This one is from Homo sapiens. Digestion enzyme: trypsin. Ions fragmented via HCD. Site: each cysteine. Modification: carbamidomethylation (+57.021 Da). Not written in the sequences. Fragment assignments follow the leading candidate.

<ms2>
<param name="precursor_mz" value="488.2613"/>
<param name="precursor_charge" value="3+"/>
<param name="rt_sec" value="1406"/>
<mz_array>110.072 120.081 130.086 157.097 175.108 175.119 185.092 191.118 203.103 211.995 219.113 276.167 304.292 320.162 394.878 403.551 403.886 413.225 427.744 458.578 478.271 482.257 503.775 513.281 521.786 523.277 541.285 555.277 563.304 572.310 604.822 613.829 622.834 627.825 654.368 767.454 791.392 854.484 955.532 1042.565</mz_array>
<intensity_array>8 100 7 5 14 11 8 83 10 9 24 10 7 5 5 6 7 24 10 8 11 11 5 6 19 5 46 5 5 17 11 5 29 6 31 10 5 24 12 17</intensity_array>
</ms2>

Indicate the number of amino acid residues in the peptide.
The peptide has 13 residues.

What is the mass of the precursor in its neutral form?
In daltons, 1461.762, from (m/z − 1.00728) × 3.

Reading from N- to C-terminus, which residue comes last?
Arginine, symbol R.

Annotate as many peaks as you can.
- y1, 175.119
- y2, 276.167
- y3, 413.225
- y4, 541.285
- y5, 654.368
- y6, 767.454
- y7, 854.484
- y7^2+, 427.744
- y8, 955.532
- y8^2+, 478.271
- y9, 1042.565
- y9^2+, 521.786
- y10^2+, 572.310
- y11^2+, 622.834
- b2, 219.113
- b3, 320.162
- y4-H2O, 523.277
- y10-H2O^2+, 563.304
- y11-H2O^2+, 613.829
- b8-H2O, 791.392
- a2, 191.118
- precursor-H2O^3+, 482.257
- TT-CO internal, 175.108
- TT-H2O internal, 185.092
- TT internal, 203.103
- imm. H, 110.072
- imm. F, 120.081

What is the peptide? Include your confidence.
AFTTSTSLIQHTR (firm)

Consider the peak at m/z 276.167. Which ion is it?
The peak at m/z 276.167 belongs to y2, i.e. the last 2 residues (TR), charge 1+.

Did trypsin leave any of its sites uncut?
No, none.